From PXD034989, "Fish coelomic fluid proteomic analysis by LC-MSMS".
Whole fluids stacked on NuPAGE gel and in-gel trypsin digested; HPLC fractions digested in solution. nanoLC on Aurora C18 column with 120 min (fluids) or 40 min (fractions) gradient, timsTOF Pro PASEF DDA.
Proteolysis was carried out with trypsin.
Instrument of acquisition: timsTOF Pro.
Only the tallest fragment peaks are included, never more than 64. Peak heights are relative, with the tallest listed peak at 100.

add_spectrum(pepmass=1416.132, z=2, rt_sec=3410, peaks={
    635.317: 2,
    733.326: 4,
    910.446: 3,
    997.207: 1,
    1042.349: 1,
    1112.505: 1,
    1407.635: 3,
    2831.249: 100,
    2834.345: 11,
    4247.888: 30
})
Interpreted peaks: y6 733.33 | b6 635.32 | b8 910.45 | parent-NH3++ 1407.64 | parent 2831.25
Assignment: AMVVYAQFGGSPC[+57.0215]SGGATQTQPC[+57.0215]ETAR
Probability: 60%
Also possible: none found
Neutral mass: 2830.249 Da